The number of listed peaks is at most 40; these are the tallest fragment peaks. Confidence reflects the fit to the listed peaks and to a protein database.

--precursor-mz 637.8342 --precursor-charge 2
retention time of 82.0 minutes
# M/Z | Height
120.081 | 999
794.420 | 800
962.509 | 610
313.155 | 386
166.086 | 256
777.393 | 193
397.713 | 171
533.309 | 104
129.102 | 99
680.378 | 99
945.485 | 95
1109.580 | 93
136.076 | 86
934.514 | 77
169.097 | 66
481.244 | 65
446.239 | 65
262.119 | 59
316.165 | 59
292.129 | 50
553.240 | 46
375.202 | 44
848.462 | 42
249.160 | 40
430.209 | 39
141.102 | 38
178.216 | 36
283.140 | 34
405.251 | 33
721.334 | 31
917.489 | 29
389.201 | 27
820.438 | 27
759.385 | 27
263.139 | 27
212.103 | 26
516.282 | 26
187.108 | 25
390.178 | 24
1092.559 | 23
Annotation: 166.09 -> y(1), 313.16 -> y(2), 481.24 -> y(4), 405.25 -> b(3), 533.31 -> b(4), 680.38 -> b(5), 794.42 -> b(6), 397.71 -> b(6)^2+, 446.24 -> b(7)^2+, 962.51 -> b(8), 1109.58 -> b(9), 516.28 -> b(4)-NH3, 777.39 -> b(6)-NH3, 389.20 -> b(6)-NH3^2+, 945.49 -> b(8)-NH3, 1092.56 -> b(9)-NH3, 934.51 -> a(8), 141.10 -> internal-PA-CO, 169.10 -> internal-PA, 212.10 -> internal-NP, 262.12 -> internal-FN, 283.14 -> internal-NPA, 292.13 -> internal-YQ, 316.17 -> internal-PAF, 390.18 -> internal-QFN, 430.21 -> internal-FNPA, 553.24 -> internal-YQFN, 120.08 -> imm F, 136.08 -> imm Y
Candidates, best first:
* KLYQFNPAFF, probability 99%
Modified residues: none
Explained intensity: 92%
Cleavages seen: 7 of 9
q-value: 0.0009
Species: Homo sapiens
Neutral mass: 1273.654 Da

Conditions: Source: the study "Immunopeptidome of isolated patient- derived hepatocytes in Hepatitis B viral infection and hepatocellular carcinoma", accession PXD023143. Sampled organism(s): Homo sapiens. Conditions of this sample: extract: HLA-I bound peptides (immunoprecipitation). A protease was not used on the sample before the peptides were measured. Which instrument and fragmentation? Orbitrap Fusion Lumos and HCD.